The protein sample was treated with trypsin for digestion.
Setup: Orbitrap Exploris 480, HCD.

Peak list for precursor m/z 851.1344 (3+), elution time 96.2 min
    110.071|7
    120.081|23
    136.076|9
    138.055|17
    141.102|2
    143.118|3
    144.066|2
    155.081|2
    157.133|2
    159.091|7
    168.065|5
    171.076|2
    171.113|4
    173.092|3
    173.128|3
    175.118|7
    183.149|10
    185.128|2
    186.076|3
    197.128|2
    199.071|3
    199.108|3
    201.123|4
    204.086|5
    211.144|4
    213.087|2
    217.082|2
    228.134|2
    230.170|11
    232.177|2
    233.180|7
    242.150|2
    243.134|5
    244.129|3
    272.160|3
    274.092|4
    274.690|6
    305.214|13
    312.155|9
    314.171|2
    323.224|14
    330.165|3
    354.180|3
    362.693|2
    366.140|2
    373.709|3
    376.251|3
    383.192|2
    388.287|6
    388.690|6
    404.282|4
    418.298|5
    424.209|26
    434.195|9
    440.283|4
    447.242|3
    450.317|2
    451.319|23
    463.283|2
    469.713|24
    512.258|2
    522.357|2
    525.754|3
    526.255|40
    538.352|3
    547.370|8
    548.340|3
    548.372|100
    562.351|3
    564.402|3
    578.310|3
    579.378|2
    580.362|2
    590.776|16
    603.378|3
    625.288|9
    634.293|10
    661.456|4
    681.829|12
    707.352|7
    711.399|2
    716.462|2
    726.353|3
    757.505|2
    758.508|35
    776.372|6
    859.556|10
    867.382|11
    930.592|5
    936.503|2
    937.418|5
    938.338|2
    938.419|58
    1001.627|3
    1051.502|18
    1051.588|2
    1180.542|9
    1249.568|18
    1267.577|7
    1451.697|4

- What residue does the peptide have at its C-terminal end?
  The residue is lysine (K).

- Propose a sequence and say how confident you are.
  [TMTpro]-GTDEC[Carbamidomethyl]AIESIAVAATPIPK[TMTpro], almost certain

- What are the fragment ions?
  y1 at 451.32 | y2 at 548.37 | y2++ at 274.69 | y3 at 661.46 | y4 at 758.51 | y5 at 859.56 | y6 at 930.59 | y7 at 1001.63 | b2 at 463.28 | b3 at 578.31 | b4 at 707.35 | b5 at 867.38 | b6 at 938.42 | b7 at 1051.50 | b8 at 1180.54 | b9 at 1267.58 | b11 at 1451.70 | b9-H2O at 1249.57 | internal AV-CO at 143.12 | internal AT-H2O at 155.08 | internal AI-CO at 157.13 | internal AV at 171.11 | internal AT at 173.09 | internal SI-CO at 173.13 | internal PI-CO at 183.15 | internal AI at 185.13 | internal TD-H2O at 199.07 | internal TP at 199.11 | internal SI at 201.12 | internal PI at 211.14 | internal TD at 217.08 | internal AVA at 242.15 | internal IE at 243.13 | internal AAT at 244.13 | internal SIA at 272.16 | internal IES-H2O at 312.16 | internal AIE at 314.17 | internal IES at 330.17 | intact tag at 305.21

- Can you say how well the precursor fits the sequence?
  -1.8 ppm, based on a calculated m/z of 851.1360.

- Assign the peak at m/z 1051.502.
  The signal at m/z 1051.502 is annotated b7: the first 7 residues (GTDECAI), charge 1+.